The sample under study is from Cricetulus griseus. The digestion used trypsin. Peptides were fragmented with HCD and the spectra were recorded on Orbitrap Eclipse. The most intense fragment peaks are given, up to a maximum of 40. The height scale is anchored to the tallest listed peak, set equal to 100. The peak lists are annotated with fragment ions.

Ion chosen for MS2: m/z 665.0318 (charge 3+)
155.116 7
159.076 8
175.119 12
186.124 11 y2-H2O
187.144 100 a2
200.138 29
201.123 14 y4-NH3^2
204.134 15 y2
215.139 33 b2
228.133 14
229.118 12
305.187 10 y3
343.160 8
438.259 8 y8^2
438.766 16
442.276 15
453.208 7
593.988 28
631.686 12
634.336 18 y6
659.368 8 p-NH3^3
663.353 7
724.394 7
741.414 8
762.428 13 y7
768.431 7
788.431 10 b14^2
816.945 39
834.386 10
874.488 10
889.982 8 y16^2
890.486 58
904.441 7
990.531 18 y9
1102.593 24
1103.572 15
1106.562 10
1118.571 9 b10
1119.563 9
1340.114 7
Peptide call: TLFGKDLLDDLKSELTGK (0.90)
Calculated mass: 1992.0779 Da; Explained intensity: 41%; Backbone bonds with an ion: 8 of 17; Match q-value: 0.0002; Observed mass: 1992.074 Da; Stretches of unproven order: T1-L2, F3-D9, S13-E14, G17-K18